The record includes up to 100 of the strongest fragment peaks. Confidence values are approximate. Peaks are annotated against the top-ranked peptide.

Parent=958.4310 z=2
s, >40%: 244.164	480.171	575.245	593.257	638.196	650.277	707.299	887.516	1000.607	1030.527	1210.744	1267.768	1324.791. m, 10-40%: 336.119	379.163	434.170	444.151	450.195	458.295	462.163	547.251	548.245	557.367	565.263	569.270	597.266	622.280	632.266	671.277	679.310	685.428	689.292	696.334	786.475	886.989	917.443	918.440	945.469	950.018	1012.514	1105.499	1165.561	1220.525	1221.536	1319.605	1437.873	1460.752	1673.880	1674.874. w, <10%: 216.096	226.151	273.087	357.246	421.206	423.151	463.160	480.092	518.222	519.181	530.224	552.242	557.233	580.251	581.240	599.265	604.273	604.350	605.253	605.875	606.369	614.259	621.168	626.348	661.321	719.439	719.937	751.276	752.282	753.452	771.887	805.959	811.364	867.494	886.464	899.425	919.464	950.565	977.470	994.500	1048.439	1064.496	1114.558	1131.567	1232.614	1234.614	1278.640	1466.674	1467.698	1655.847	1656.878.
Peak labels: y5 (604.350); y8 (945.469); y9 (1105.499); y10 (1220.525); y11 (1319.605); y12 (1466.674); b2 (216.096); b3 (379.163); b4 (450.195); b5 (597.266); b6 (696.334); b7 (811.364); a5 (569.270); y10 isotope (1221.536)
Rank 1: (cam)-TGYAFVDC(cam)PDESWALK
Assignment confidence: 40%

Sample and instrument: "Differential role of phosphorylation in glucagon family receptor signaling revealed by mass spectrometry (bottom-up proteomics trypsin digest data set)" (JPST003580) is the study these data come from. Taxonomy: Homo sapiens. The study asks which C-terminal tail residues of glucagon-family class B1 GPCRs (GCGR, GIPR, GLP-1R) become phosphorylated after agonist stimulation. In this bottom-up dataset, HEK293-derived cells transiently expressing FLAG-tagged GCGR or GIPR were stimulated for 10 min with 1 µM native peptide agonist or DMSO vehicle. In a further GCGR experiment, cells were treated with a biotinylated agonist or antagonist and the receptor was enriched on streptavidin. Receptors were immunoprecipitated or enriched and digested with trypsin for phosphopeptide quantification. Protein digestion was performed with trypsin.